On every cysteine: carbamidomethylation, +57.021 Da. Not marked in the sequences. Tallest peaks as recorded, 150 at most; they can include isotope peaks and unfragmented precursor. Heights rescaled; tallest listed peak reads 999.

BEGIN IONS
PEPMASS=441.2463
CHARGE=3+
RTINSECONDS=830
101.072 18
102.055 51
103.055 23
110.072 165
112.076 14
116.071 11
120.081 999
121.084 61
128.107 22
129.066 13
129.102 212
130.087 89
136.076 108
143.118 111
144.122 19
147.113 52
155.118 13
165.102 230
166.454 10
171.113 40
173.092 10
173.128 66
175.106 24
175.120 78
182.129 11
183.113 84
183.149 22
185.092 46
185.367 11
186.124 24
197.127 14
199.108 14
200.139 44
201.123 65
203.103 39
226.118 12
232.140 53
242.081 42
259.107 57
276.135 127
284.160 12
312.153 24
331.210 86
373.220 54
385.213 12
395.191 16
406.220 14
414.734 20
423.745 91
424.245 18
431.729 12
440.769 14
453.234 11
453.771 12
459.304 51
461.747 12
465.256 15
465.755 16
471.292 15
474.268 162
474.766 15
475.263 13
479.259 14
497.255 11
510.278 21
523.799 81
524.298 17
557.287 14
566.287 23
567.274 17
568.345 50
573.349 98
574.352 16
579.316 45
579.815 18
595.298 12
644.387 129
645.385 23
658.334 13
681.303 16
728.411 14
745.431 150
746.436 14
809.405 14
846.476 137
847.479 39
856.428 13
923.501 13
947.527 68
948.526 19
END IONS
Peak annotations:
| m/z | ion |
|---|---|
| 120.081 | F immonium |
| 474.268 | y9^2+ |
| 745.431 | y7 |
| 846.476 | y8 |
| 644.387 | y6 |
| 276.135 | b2 |
| 573.349 | y5 |
| 423.745 | y8^2+ |
| 331.210 | y3 |
| 183.113 | VT-18 internal |
| 523.799 | y10^2+ |
| 175.120 | y1 |
| 947.527 | y9 |
| 173.128 | VT-28 internal |
| 201.123 | VT internal |
| 121.084 | F immonium isotope |
| 259.107 | b2-17 |
| 373.220 | y7^2+ |
| 232.140 | y2 |
| 459.304 | y4 |
| 185.092 | TT-18 internal |
| 579.316 | y11-17^2+ |
| 203.103 | TT internal |
| 847.479 | y8 isotope |
| 175.106 | TT-28 internal |
| 645.385 | y6 isotope |
| 414.734 | y8-18^2+ |
| 948.526 | y9 isotope |
| 579.815 | y11-17^2+ isotope |
| 424.245 | y8^2+ isotope |
| 101.072 | Q immonium |
| 524.298 | y10^2+ isotope |
| 465.755 | y9-17^2+ |
| 574.352 | y5 isotope |
| 474.766 | y9^2+ isotope |
| 465.256 | y9-18^2+ |
| 746.436 | y7 isotope |
| 728.411 | y7-17 |
| 173.092 | TA internal |
Peptide: FQVTTTANKVGR [99%]
Chemical formula: C57H96N18O18
Matched intensity: 64%
Bonds covered: 10 of 11
Protein match: Serine/threonine-protein kinase WNK1 (WNK1, Q9H4A3)
Protein's organism: Homo sapiens
Precursor neutral mass: 1320.717 Da
Residues the ladder does not order: F1-Q2

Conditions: The sample was obtained from Homo sapiens. The sample was digested using trypsin. The fragmentation method was HCD.